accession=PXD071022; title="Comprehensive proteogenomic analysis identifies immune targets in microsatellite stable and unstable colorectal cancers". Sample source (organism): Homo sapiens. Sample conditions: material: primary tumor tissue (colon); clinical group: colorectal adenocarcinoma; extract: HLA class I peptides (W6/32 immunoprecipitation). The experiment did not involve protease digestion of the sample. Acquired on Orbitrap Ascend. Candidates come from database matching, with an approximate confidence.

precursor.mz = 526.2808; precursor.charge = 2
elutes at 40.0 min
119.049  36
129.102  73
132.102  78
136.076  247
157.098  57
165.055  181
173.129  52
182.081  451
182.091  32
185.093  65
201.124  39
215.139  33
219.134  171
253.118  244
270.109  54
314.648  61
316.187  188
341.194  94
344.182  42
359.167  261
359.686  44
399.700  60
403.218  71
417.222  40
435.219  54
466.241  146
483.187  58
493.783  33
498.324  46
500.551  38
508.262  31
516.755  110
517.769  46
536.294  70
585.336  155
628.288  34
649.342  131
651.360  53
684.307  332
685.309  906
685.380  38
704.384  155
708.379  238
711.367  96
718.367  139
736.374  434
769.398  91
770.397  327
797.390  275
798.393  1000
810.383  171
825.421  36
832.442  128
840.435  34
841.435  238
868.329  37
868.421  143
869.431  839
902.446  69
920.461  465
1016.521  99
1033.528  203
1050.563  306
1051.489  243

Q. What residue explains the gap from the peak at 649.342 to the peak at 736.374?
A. A difference of 87.032 is observed; it matches serine (S), residue mass 87.032.

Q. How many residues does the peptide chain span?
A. It has 10 residues.

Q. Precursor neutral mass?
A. From (m/z − 1.00728) × 2 we get 1050.547 Da.

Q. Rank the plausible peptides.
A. SPRPPNSPSI
Posterior probability: 99%

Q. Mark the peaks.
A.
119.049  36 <none>
129.102  73 <none>
132.102  78 <y1>
136.076  247 <none>
157.098  57 <a2>
165.055  181 <none>
173.129  52 <none>
182.081  451 <none>
182.091  32 <none>
185.093  65 <b2>
201.124  39 <y2-H2O>
215.139  33 <none>
219.134  171 <y2>
253.118  244 <none>
270.109  54 <none>
314.648  61 <none>
316.187  188 <y3>
341.194  94 <b3>
344.182  42 <none>
359.167  261 <none>
359.686  44 <b7-H2O++>
399.700  60 <none>
403.218  71 <y4>
417.222  40 <none>
435.219  54 <none>
466.241  146 <none>
483.187  58 <none>
493.783  33 <none>
498.324  46 <none>
500.551  38 <none>
508.262  31 <none>
516.755  110 <none>
517.769  46 <prec-NH3++>
536.294  70 <none>
585.336  155 <none>
628.288  34 <none>
649.342  131 <b6>
651.360  53 <none>
684.307  332 <none>
685.309  906 <none>
685.380  38 <none>
704.384  155 <none>
708.379  238 <a7>
711.367  96 <y7>
718.367  139 <b7-H2O>
736.374  434 <b7>
769.398  91 <none>
770.397  327 <none>
797.390  275 <none>
798.393  1000 <none>
810.383  171 <none>
825.421  36 <none>
832.442  128 <none>
840.435  34 <none>
841.435  238 <none>
868.329  37 <none>
868.421  143 <none>
869.431  839 <none>
902.446  69 <b9-H2O>
920.461  465 <b9>
1016.521  99 <none>
1033.528  203 <none>
1050.563  306 <none>
1051.489  243 <none>

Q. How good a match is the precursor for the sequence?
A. We calculate m/z 526.2802, so the error is +1.2 ppm.

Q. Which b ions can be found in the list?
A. b2, b3, b6, b7 and b9.

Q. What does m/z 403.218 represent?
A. m/z 403.218: y4, the last 4 residues (SPSI), charge 1+.